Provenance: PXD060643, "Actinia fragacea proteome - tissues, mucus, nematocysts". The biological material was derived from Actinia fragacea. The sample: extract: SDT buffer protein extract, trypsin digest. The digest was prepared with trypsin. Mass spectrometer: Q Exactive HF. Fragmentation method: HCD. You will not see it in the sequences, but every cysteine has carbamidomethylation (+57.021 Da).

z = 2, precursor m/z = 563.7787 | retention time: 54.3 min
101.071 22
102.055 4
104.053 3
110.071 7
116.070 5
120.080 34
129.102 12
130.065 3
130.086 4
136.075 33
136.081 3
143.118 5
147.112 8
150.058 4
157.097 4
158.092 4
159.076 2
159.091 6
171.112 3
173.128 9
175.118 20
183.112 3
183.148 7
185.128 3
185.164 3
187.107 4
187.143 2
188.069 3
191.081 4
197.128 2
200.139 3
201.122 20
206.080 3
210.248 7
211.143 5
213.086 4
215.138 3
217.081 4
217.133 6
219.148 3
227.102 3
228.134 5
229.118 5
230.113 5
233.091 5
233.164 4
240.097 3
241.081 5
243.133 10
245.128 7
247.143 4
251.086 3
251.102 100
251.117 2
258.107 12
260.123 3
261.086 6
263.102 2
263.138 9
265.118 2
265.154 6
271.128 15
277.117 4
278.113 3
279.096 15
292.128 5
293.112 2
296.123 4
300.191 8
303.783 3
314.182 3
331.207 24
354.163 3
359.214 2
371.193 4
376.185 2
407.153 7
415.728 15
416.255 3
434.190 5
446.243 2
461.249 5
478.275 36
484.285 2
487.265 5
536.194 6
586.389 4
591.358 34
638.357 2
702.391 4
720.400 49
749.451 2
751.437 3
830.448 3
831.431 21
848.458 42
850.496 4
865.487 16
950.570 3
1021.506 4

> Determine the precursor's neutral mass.
Multiplying (m/z − 1.00728) by 2 gives a neutral mass of 1125.543 Da.

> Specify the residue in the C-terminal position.
Arginine (R)

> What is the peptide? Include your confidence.
DYQELFGVR 99%

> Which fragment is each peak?
251.102 -> a2+; 720.400 -> y6+; 848.458 -> y7+; 478.275 -> y4+; 120.080 -> immonium F; 591.358 -> y5+; 136.075 -> immonium Y; 331.207 -> y3+; 101.071 -> immonium Q; 831.431 -> y7-NH3+; 175.118 -> y1+; 415.728 -> y7-H2O++; 279.096 -> b2+; 129.102 -> int. GV-CO; 258.107 -> int. QE; 243.133 -> int. EL; 407.153 -> b3+; 261.086 -> b2-H2O+; 536.194 -> b4+; 461.249 -> y4-NH3+; 292.128 -> int. YQ; 230.113 -> int. QE-CO; 102.055 -> immonium E; 371.193 -> int. QEL; 158.092 -> y1-NH3+; 702.391 -> y6-H2O+; 157.097 -> int. GV; 215.138 -> int. EL-CO; 314.182 -> y3-NH3+; 830.448 -> y7-H2O+; 240.097 -> int. QE-H2O

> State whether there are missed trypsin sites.
Missed sites: 0.

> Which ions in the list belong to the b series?
b2, b3 and b4.

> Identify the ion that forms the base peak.
m/z 251.102: a2+, the first 2 residues (DY), charge 1+, minus CO.